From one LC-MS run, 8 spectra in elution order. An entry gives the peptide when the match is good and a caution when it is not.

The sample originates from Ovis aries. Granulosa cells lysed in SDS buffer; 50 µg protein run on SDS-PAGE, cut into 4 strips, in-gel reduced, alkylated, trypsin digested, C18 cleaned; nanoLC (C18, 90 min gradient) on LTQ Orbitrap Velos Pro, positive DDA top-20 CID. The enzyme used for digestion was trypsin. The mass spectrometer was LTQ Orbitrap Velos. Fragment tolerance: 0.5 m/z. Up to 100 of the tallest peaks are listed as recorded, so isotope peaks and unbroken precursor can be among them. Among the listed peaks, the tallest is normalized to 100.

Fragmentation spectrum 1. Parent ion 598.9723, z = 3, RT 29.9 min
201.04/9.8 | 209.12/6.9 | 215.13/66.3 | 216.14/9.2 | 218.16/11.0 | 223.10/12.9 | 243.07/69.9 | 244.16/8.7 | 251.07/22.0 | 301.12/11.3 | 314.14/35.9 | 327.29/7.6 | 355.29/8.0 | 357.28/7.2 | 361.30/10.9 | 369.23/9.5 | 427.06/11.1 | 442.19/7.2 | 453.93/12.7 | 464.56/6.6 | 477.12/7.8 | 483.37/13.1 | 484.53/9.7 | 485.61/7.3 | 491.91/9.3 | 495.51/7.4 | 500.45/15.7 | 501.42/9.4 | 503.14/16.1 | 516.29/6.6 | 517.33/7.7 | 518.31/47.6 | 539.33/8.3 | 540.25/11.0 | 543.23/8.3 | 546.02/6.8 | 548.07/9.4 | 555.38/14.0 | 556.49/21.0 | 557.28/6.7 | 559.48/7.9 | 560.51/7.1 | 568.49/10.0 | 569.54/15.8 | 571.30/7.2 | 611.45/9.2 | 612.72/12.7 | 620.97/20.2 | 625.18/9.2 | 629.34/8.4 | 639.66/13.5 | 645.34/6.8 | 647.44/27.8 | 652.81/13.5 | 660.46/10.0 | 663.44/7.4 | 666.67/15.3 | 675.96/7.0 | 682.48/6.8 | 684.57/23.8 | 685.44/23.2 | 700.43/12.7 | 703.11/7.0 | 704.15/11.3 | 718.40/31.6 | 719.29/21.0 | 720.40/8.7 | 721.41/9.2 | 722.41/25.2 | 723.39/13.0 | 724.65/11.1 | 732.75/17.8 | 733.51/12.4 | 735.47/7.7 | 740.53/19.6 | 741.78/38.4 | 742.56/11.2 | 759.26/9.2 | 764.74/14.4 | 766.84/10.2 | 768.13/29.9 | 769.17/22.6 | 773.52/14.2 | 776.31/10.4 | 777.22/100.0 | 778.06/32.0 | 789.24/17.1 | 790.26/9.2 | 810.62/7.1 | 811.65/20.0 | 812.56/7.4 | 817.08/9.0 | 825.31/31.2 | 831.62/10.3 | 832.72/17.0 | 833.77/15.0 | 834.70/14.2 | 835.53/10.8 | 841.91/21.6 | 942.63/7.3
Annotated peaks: -
Suggested sequence: no peptide assigned

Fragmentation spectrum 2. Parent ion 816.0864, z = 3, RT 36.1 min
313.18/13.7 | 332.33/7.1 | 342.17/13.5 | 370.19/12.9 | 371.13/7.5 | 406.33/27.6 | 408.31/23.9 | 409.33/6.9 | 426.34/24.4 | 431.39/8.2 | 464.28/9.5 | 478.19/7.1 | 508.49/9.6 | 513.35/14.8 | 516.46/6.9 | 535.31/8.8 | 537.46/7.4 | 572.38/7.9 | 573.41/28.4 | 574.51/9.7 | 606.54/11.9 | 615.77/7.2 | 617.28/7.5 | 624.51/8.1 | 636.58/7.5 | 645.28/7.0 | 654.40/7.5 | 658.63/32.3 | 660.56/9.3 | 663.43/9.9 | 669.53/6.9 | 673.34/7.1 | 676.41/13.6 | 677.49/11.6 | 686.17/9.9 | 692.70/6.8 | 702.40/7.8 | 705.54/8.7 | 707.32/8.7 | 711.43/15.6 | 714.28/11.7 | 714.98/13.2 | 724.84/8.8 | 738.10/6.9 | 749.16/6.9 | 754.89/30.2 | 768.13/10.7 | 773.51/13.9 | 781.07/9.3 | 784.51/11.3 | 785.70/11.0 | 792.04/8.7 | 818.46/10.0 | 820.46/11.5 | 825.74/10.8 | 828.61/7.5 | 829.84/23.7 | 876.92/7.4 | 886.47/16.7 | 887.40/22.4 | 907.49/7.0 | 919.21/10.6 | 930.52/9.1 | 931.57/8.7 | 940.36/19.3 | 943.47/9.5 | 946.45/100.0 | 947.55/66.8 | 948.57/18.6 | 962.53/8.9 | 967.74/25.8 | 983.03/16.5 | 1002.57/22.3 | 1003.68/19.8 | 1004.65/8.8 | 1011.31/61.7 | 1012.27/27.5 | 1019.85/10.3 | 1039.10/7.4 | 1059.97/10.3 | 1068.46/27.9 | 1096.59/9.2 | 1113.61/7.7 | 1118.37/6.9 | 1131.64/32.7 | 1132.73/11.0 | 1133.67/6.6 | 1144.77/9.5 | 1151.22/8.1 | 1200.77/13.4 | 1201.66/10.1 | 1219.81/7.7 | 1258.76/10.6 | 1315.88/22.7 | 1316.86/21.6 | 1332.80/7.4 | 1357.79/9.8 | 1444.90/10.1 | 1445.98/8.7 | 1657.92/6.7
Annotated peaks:
946.45,y9
947.55,y9 isotope
1011.31,y18 2+
1131.64,y10 or b10
658.63,y12 2+ or b12 2+
754.89,y20 3+
406.33,y4
967.74,y17 2+
426.34,b4
408.31,b4-H2O
887.40,b8
1002.57,b9
513.35,b5
313.18,b3
676.41,b6
1444.90,y13
535.31,y5
1445.98,y13 isotope
876.92,y16-H2O 2+
Suggested sequence: AIKISYNPDEPSK(+57.02)PSNIESATK
Match confidence: 55%

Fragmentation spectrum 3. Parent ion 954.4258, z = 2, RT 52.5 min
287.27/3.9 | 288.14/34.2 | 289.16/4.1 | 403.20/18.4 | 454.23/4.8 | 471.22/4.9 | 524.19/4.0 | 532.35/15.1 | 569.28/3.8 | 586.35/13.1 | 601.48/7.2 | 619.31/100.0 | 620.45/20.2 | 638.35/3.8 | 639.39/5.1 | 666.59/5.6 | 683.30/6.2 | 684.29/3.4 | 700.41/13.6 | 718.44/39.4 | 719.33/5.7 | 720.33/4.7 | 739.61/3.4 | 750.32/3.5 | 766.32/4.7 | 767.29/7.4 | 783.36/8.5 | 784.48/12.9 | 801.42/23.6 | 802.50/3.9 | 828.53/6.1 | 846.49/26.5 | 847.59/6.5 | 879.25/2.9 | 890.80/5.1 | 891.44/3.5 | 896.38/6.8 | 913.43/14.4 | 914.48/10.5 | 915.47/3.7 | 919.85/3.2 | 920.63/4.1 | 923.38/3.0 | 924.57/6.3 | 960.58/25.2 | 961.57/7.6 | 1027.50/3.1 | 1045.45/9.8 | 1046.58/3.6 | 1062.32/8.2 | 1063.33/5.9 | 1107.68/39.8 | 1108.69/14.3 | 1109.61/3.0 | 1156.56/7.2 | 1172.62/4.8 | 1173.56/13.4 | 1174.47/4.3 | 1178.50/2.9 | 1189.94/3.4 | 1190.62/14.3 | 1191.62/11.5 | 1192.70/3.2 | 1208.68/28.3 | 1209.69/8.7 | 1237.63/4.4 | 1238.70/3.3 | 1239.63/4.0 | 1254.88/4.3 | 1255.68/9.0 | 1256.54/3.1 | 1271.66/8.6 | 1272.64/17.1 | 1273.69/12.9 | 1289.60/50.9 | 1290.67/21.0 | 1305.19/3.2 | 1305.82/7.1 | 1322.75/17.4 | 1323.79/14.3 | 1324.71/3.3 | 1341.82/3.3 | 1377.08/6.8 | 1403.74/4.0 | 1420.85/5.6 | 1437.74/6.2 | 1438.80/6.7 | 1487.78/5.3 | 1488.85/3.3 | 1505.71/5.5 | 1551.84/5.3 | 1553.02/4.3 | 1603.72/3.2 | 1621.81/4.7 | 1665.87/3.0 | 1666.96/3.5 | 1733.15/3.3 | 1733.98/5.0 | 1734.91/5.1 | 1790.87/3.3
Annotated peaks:
619.31,y5
1289.60,b11
1107.68,y9
718.44,y6
288.14,y2
1208.68,y10
846.49,y7
960.58,y8
801.42,b7
1290.67,b11 isotope
620.45,y5 isotope
403.20,y3
1322.75,y11
1272.64,b11-NH3
532.35,y4
1108.69,y9 isotope
1323.79,y11 isotope
1190.62,b10 or y10-H2O
700.41,b6 or y6-H2O
1173.56,b10-NH3
586.35,b5
784.48,b7-NH3
1273.69,b11-NH3 isotope
1045.45,b9-NH3
1209.69,y10 isotope
1271.66,b11-H2O
783.36,b7-H2O
961.57,y8 isotope
1438.80,y12 isotope
847.59,y7 isotope
683.30,b6-NH3
1437.74,y12
828.53,y7-H2O
719.33,y6 isotope
1505.71,b13
1551.84,y13
1487.78,b13-H2O
471.22,b4
1172.62,b10-H2O
454.23,b4-NH3
1553.02,y13 isotope
1174.47,b10-NH3 isotope
802.50,b7 isotope
569.28,b5-NH3
1046.58,b9-NH3 isotope
1666.96,y14 isotope
684.29,b6-NH3 isotope
1488.85,b13-H2O isotope
1603.72,b14-NH3
1665.87,y14
Suggested sequence: (+57.02)-ANNNDNTFNQVSEDLR
Match confidence: 85%
Modifications: carbamidomethylation on the N-terminus; Mass error: -1.8 ppm

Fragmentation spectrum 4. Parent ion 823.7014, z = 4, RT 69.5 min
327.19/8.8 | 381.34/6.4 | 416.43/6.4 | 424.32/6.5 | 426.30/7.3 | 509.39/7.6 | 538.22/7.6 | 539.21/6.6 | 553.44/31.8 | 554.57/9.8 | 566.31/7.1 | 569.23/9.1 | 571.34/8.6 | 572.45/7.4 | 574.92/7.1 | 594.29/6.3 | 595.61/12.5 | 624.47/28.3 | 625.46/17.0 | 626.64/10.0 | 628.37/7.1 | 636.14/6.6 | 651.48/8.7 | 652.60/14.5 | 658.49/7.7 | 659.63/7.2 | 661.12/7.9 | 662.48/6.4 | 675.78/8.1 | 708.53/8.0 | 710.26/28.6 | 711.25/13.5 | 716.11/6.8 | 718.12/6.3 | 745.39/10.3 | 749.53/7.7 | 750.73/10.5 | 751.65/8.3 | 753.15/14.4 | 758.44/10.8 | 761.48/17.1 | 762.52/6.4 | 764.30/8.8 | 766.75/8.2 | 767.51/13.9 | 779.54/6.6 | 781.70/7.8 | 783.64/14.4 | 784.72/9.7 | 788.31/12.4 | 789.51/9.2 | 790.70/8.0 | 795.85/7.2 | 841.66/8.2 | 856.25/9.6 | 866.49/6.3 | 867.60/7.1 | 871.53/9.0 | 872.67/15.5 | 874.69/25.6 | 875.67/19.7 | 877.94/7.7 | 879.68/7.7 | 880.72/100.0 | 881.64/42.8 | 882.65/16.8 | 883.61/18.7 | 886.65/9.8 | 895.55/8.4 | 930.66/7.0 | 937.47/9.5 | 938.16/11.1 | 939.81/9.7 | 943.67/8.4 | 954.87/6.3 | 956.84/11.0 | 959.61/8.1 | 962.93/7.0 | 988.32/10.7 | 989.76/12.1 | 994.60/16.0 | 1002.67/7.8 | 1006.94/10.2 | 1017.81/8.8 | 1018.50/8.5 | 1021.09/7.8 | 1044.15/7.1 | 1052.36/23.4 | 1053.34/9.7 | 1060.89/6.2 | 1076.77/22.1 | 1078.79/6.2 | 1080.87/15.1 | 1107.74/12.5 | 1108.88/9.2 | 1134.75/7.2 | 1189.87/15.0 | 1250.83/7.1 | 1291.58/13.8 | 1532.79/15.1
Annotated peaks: -
Suggested sequence: unassigned

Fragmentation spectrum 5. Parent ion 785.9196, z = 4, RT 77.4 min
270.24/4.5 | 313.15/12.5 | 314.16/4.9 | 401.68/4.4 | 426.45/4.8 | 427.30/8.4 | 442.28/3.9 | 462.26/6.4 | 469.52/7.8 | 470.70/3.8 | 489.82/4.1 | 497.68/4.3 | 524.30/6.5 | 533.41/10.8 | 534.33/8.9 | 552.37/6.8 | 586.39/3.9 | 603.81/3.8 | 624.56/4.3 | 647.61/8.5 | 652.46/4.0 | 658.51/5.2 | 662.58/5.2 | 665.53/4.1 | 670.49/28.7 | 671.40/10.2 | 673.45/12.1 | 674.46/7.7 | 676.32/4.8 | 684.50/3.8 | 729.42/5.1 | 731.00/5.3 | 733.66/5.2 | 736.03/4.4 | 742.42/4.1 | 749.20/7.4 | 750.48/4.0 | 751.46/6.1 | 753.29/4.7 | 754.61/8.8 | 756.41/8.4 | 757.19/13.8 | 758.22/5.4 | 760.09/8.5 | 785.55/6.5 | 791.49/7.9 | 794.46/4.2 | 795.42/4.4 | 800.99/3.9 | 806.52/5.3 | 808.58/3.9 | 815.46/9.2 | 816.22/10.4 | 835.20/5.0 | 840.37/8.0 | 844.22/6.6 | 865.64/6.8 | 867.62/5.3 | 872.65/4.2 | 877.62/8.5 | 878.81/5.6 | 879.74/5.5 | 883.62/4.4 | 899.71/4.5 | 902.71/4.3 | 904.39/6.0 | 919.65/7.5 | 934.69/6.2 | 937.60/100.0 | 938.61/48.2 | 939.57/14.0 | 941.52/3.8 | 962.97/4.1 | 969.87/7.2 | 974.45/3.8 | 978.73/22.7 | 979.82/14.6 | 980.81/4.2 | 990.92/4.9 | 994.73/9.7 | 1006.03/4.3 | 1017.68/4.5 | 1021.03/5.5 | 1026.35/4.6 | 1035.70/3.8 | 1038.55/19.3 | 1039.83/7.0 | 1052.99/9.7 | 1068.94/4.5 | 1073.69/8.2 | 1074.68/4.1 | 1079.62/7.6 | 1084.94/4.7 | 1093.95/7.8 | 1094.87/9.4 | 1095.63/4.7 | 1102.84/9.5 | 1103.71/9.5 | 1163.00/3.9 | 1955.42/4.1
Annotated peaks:
937.60,y9
938.61,y9 isotope
670.49,y6
978.73,b9 or b17 2+
1038.55,y10
533.41,y5
671.40,y6 isotope
1102.84,b19 2+
815.46,b14 2+
877.62,b8
756.41,y14 2+
919.65,y9-H2O
552.37,b5
462.26,y4
751.46,y7-H2O
878.81,b8 isotope
665.53,b6
652.46,y6-H2O
Suggested sequence: LLSHTLLVTLAC(+57.02)H(+57.02)LPNDFTPAVHASLDK
Match confidence: 65%

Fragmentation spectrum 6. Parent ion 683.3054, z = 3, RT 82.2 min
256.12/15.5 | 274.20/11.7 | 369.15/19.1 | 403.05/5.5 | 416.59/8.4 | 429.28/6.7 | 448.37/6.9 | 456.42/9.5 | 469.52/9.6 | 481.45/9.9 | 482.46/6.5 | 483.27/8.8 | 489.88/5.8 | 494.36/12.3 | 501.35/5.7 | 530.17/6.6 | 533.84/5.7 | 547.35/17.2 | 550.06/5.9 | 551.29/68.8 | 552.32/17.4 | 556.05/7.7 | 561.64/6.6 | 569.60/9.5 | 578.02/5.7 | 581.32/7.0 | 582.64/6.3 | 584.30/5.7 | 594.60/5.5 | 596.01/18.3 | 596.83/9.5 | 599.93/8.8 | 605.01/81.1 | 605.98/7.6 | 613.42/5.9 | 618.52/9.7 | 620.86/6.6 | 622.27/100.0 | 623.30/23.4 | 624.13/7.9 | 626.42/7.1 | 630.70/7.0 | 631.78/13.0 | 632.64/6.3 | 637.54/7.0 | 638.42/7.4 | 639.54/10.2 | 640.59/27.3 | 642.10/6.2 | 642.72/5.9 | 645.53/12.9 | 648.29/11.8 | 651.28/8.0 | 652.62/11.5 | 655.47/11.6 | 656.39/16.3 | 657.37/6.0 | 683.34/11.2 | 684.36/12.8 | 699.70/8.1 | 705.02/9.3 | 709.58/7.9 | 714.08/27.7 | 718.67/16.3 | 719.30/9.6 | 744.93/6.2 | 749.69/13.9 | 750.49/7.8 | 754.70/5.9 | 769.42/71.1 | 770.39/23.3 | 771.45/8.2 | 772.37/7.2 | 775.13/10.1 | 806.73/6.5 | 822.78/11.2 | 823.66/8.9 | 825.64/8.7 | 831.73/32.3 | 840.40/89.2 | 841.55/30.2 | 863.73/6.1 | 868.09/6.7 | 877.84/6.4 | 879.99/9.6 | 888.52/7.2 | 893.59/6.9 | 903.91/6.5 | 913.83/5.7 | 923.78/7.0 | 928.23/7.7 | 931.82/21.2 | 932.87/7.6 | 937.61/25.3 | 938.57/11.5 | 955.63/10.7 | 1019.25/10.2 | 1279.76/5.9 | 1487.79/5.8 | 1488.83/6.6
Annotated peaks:
622.27,y6
840.40,y8
605.01,b11 2+
769.42,y7
551.29,y5
831.73,y15 2+
841.55,y8 isotope
714.08,b13 2+
640.59,b12 2+
937.61,b18 2+
623.30,y6 isotope
770.39,y7 isotope
931.82,y17 2+
369.15,b4-H2O
596.01,b11-H2O 2+
552.32,y5 isotope
547.35,b10 2+
718.67,y13 2+
256.12,b3-H2O
749.69,b14 2+
494.36,y4
274.20,b3
775.13,y14 2+
879.99,b17 2+
705.02,b13-H2O 2+
483.27,b9 2+
613.42,b6
Suggested sequence: DASIILGQEQDAFAGGFDR with a calcium ion in place of two protons (+37.947 Da); the site is not settled
Match confidence: 90%

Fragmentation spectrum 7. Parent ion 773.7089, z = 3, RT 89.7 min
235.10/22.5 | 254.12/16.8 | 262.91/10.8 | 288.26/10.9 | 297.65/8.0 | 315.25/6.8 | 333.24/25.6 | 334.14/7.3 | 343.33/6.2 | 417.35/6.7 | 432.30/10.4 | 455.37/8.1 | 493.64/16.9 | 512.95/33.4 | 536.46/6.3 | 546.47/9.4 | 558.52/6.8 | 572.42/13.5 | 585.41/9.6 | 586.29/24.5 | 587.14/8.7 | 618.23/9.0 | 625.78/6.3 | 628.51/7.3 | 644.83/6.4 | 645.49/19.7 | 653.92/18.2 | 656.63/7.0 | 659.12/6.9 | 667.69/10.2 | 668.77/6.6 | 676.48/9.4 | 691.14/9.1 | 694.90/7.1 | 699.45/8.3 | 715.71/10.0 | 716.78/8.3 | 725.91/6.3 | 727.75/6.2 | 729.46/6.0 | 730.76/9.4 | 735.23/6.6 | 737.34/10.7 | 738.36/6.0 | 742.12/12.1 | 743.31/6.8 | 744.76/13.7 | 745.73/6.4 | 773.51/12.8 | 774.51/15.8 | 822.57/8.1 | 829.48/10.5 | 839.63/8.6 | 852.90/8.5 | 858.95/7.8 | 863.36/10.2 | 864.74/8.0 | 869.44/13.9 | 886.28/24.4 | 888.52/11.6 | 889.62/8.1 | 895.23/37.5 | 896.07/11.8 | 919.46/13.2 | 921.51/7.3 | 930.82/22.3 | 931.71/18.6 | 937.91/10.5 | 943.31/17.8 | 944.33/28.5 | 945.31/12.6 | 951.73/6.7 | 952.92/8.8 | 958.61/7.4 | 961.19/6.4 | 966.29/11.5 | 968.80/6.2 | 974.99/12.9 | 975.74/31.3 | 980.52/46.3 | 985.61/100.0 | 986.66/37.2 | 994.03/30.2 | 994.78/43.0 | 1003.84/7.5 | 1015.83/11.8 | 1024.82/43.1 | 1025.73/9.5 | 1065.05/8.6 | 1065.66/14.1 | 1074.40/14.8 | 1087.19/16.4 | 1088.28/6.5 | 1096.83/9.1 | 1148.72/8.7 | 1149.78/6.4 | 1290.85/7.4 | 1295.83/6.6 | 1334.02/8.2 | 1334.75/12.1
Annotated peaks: -
Suggested sequence: no confident match

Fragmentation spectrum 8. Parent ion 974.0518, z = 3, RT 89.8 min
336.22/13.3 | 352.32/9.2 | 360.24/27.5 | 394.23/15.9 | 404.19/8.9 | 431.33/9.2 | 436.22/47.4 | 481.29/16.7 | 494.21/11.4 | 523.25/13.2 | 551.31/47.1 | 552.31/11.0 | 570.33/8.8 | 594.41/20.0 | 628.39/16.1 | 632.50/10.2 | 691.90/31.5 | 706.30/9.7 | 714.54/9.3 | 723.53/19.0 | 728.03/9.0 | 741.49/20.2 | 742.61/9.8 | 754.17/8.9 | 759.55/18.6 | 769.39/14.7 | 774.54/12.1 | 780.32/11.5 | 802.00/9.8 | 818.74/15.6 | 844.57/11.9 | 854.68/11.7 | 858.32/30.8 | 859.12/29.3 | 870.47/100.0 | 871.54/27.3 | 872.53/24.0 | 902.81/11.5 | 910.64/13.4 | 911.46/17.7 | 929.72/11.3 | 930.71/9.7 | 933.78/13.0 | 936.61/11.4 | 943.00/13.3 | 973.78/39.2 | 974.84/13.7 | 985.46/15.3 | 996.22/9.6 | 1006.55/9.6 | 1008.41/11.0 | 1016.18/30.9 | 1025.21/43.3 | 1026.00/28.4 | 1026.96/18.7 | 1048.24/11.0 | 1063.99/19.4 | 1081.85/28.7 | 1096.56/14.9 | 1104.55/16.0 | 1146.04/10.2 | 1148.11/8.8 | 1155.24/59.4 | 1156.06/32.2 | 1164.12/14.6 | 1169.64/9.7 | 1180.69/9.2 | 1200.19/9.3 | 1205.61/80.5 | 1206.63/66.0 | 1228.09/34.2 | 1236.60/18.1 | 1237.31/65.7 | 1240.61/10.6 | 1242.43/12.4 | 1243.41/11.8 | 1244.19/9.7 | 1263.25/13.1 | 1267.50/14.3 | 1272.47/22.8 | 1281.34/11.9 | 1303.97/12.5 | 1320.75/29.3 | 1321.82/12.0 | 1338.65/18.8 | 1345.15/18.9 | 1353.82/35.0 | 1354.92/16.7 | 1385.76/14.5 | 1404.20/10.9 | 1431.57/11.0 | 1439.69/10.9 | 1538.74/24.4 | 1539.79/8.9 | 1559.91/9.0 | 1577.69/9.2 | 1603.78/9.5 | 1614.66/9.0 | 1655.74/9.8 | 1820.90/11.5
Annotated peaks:
870.47,y8
1205.61,y11
1206.63,y11 isotope
1155.24,y22 2+
436.22,y4
551.31,y5
1025.21,y20 2+
1353.82,y25 2+
691.90,b13 2+
1016.18,y20-H2O 2+
858.32,b16 2+
1081.85,y21 2+
871.54,y8 isotope
1538.74,y14
741.49,b6-H2O
594.41,b5-H2O
723.53,y7
759.55,b6
1236.60,y23 2+
985.46,y9
844.57,a7
929.72,b8
552.31,y5 isotope
1404.20,y26 2+
742.61,b6-H2O isotope
431.33,b4-H2O
1539.79,y14 isotope
Suggested sequence: LTYAYFIGGDAGDAFDGYDFGDDSSDK, carrying a calcium ion in place of two protons (+37.947 Da) at an undetermined site
Match confidence: 90%